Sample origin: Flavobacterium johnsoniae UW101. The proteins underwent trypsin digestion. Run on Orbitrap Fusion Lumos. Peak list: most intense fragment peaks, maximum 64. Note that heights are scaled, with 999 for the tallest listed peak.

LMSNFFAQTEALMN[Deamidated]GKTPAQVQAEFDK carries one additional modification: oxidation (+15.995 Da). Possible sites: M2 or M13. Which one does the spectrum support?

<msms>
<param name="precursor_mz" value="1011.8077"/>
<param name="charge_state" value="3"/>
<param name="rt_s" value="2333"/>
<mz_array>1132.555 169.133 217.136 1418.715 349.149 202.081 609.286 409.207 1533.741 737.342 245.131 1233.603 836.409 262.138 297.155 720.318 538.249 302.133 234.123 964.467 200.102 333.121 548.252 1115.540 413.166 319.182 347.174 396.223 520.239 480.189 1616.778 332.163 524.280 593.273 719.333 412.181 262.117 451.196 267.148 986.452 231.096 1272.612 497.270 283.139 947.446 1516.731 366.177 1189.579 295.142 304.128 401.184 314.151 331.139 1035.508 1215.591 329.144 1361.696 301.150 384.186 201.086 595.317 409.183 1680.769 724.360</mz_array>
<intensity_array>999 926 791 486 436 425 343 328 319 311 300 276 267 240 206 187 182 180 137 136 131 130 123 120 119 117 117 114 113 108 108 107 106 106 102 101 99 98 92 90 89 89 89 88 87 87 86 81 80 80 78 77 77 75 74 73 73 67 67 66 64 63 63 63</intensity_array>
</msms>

LMSNFFAQTEALM[Oxidation]N[Deamidated]GKTPAQVQAEFDK, with M13 as the site. The observation of b2 at 245.131, b3 at 332.163 and b5 at 593.273 is consistent with M13 and inconsistent with M2.

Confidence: secure
Ion assignments: 200.102: int(AQ) | 201.086: int(EA) | 202.081: int(SN) | 217.136: a2 | 231.096: int(TE) | 234.123: int(NF-CO) | 245.131: b2 | 262.117: int(NF) | 262.138: y2 | 267.148: int(FF-CO) | 283.139: int(AQT-H2O) | 295.142: int(FF) | 297.155: int(PAQ) | 301.150: int(AQT) | 302.133: int(TEA) | 314.151: b3-H2O | 329.144: int(QAE) | 331.139: int(SNF-H2O) | 332.163: b3 | 333.121: int(MSN) | 349.149: int(SNF) | 366.177: int(FFA) | 396.223: int(PAQV) | 409.183: int(NFF) | 409.207: y3 | 480.189: int(MSNF) | 520.239: y4-H2O | 524.280: int(PAQVQ) | 538.249: y4 | 593.273: b5 | 595.317: int(PAQVQA) | 609.286: y5 | 719.333: y6-H2O | 720.318: y6-NH3 | 737.342: y6 | 836.409: y7 | 947.446: y8-NH3 | 964.467: y8 | 1035.508: y9 | 1115.540: y10-NH3 | 1132.555: y10 | 1215.591: y11-H2O | 1233.603: y11 | 1361.696: y12 | 1418.715: y13 | 1516.731: y14-NH3 | 1533.741: y14 | 1616.778: y15-CH4SO | 1680.769: y15